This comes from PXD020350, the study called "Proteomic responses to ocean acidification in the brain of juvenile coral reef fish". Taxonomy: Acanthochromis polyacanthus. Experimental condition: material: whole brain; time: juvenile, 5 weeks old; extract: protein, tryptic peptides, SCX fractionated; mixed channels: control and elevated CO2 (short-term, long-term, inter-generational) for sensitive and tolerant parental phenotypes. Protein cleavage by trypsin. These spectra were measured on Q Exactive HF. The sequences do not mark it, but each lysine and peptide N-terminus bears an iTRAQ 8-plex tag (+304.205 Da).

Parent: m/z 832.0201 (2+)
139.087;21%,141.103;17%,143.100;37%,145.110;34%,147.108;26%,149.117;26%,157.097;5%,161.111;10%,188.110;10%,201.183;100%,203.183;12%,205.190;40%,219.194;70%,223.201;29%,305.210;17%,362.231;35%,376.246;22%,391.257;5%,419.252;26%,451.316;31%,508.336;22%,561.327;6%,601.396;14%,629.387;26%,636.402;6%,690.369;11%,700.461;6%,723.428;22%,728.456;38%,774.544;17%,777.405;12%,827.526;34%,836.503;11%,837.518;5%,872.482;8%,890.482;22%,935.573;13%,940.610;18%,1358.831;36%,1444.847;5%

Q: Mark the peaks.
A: 451.316 [y1+], 508.336 [y2+], 636.402 [y3+], 723.428 [y4+], 836.503 [y5+], 935.573 [y6+], 362.231 [b1+], 419.252 [b2+], 629.387 [b4+], 728.456 [b5+], 827.526 [b6+], 940.610 [b7+], 391.257 [a2+], 601.396 [a4+], 700.461 [a5+], 305.210 [whole tag]

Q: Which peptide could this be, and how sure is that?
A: GGPLVVISQGK
Est. probability: 0.99